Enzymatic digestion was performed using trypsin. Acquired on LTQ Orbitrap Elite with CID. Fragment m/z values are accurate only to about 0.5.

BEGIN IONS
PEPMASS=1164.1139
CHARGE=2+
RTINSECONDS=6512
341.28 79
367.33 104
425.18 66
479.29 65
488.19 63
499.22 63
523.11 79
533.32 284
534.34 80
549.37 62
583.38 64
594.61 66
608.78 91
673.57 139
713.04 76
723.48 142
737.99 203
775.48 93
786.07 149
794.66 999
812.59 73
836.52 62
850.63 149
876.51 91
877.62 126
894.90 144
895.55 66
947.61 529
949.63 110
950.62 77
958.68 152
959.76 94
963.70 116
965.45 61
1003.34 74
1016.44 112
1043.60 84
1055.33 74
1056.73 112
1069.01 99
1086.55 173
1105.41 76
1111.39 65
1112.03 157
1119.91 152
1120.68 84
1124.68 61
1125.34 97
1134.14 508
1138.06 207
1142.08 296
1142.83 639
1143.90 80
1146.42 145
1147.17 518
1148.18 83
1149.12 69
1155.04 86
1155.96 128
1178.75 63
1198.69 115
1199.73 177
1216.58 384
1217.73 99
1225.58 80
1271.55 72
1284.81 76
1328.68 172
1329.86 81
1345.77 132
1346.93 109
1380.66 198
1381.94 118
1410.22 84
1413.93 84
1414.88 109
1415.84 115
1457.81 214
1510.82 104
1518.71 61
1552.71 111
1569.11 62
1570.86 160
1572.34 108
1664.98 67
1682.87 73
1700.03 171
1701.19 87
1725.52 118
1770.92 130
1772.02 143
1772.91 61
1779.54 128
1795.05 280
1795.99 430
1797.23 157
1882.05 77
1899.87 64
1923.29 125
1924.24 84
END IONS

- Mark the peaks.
  y4 533.32
y6 +LE 775.48
y7 +T 876.51
y8 +A 947.61
y10 +LR 1216.58
y11 +E 1345.77
y11^2 673.57
y12^2 +E 737.99
y13^2 +I 794.66
y16^2 +QAE 958.68
b10 1111.39
b12 +LR 1380.66
b14 +AT 1552.71
b16 +LE 1795.05
y9-NH3 1086.55
y10-H2O 1198.69
y10-NH3 1199.73
y11-NH3 1328.68
y12-NH3 1457.81
y13-NH3 1570.86
y15-NH3 1770.92
b6-NH3 594.61
b7-NH3 723.48
b8-NH3 836.52
b9-NH3 965.45
a6 583.38
parent-H2O^2 1155.04
y4 iso1 534.34
y10 iso1 1217.73
y11-NH3 iso1 1329.86
y11 iso1 1346.93
y15-NH3 iso1 1772.02

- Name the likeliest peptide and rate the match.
  - ANLLQAEIEELRATLEQTER (0.99)